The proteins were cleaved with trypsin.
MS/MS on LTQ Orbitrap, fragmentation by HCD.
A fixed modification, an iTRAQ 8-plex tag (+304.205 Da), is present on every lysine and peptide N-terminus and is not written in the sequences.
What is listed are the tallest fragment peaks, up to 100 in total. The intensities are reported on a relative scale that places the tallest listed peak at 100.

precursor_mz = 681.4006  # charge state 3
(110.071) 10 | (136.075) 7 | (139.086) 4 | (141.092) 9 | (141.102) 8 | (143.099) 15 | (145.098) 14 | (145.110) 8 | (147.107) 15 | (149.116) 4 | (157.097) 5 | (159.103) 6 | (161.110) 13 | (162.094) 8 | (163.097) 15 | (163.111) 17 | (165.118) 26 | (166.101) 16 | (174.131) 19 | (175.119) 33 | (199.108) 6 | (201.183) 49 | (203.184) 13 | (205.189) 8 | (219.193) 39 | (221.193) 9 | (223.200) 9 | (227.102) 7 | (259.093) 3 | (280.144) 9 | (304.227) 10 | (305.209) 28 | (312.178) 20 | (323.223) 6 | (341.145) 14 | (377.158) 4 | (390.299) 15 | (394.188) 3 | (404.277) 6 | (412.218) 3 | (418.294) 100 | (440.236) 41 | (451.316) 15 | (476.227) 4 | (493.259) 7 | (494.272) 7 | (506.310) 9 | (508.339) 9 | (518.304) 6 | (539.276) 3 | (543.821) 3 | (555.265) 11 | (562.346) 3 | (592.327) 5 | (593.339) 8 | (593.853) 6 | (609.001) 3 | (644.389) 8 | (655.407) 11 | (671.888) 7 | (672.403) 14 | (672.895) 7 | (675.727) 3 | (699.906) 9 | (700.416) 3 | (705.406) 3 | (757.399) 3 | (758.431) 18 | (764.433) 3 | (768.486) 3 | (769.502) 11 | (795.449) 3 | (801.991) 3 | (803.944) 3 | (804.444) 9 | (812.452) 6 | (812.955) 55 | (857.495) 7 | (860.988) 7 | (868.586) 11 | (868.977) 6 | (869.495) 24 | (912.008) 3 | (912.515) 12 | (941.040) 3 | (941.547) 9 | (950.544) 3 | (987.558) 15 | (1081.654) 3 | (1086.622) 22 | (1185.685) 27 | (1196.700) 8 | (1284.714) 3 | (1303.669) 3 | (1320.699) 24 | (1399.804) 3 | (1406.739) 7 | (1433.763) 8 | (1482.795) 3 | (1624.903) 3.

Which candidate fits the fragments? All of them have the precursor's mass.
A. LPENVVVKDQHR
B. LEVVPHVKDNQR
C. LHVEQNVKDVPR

Choice A (LPENVVVKDQHR). The b and y ions that match come to 17 for A, 4 for B and 4 for C.

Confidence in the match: high
Ions assigned: imm(H) = 110.071 | y1 = 175.119 | y2 = 312.178 | internal PEN = 341.145 | a1 = 390.299 | b1 = 418.294 | y3 = 440.236 | y6^2+ = 543.821 | y4 = 555.265 | b3 = 644.389 | precursor-17^3+ = 675.727 | y9^2+ = 699.906 | b4 = 758.431 | y10^2+ = 764.433 | b9^2+ = 801.991 | y11-18^2+ = 803.944 | y11-17^2+ = 804.444 | y11^2+ = 812.955 | b5 = 857.495 | y5 = 987.558 | y6 = 1086.622 | y7 = 1185.685 | y11 = 1624.903